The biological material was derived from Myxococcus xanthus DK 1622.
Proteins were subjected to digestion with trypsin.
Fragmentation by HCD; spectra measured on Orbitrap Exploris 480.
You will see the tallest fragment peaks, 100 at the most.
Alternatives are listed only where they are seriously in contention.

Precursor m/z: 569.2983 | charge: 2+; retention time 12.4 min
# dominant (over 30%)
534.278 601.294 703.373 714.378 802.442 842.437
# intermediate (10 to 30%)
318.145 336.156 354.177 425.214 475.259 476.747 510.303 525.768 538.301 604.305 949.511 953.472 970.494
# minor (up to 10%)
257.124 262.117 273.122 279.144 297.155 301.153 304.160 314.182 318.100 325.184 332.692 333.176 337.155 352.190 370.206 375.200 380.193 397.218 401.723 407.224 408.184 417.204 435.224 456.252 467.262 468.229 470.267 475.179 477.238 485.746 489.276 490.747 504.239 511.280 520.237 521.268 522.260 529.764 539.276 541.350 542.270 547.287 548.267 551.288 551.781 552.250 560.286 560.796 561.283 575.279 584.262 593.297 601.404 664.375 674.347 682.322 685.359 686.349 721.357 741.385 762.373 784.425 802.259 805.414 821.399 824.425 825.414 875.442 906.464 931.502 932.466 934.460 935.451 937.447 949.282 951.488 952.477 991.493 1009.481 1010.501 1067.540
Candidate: STFVVDREGK, probability 99%
Chemical formula: C49H80N14O17; Calculated mass: 1136.5826 Da; Precursor mass error: -0.5 ppm; Matched intensity: 30%
Assignments: 333.176: y3, 489.276: y4, 604.305: y5, 703.373: y6, 352.190: y6^2+, 802.442: y7, 401.723: y7^2+, 949.511: y8, 475.259: y8^2+, 336.156: b3, 435.224: b4, 805.414: b7, 934.460: b8, 991.493: b9, 685.359: y6-H2O, 686.349: y6-NH3, 784.425: y7-H2O, 931.502: y8-H2O, 318.145: b3-H2O, 906.464: a8
Another precursor seems to contribute: APQQIPEAER (2+, m/z 569.80): 297.155: b3, 304.160: y2, 375.200: y3, 425.214: b4, 504.239: y4, 538.301: b5, 601.294: y5, 714.378: y6, 842.437: y7, 970.494: y8